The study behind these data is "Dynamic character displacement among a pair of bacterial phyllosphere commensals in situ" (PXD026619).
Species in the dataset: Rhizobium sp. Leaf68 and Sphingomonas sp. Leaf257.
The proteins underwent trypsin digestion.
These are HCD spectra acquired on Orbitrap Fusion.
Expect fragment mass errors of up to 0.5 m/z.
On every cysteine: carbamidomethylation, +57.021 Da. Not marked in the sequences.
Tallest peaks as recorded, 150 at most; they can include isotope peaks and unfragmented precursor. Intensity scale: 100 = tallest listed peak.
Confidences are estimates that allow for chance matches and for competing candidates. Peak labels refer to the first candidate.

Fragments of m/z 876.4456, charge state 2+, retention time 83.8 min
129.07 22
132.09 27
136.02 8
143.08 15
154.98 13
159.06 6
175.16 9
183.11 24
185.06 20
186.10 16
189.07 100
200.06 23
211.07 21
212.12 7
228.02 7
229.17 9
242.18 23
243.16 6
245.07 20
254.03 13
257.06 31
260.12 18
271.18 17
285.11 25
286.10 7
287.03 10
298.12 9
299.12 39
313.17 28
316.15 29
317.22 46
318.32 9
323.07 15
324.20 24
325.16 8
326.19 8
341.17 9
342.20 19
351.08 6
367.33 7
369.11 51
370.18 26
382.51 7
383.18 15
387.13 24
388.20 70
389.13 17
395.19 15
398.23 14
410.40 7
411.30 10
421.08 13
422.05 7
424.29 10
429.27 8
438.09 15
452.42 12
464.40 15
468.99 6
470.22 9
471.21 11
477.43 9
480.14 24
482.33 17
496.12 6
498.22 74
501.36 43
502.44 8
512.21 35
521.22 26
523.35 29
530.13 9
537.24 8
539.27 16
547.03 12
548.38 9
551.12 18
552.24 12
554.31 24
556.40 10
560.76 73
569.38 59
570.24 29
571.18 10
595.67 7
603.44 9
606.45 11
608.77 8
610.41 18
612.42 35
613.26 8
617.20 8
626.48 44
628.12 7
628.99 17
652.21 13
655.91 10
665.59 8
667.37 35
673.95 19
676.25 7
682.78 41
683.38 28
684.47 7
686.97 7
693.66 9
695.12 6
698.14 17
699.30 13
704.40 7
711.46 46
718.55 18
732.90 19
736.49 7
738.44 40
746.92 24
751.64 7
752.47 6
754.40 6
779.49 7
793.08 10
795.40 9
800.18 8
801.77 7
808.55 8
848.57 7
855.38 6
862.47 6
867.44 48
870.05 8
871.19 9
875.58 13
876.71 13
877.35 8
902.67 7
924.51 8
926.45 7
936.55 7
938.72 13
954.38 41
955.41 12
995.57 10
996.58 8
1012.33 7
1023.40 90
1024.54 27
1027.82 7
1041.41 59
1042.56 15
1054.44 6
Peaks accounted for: 132.09 y1, 183.11 b2, 189.07 y2, 242.18 y3-H2O, 254.03 b3, 260.12 y3, 317.22 y4, 341.17 a4, 351.08 b4-H2O, 369.11 b4, 388.20 y5, 389.13 y5+i, 470.22 a5, 480.14 b5-H2O, 498.22 b5, 501.36 y6, 502.44 y6+i, 551.12 b6-H2O, 626.48 b13(2+), 711.46 y8, 855.38 a9, 867.44 precursor-H2O(2+), 936.55 b10-H2O, 954.38 b10, 955.41 b10+i, 1023.40 b11-H2O, 1024.54 b11-H2O+i, 1041.41 b11, 1042.56 b11+i
Assignment: (pyro)-QAADEAEKGASPILAGAGL
Assignment confidence: 99%
Competing matches: none
Modified residues: cyclisation to pyroglutamate on the N-terminus
Formula: C75H122N20O28
Calculated mass: 1750.8737 Da
Explained intensity: 36%
Cleavages seen: 12 of 18
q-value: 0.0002
Precursor neutral mass: 1750.877 Da
Order not fixed by the main ion series: Q1-A2, A6-A10, P12-I13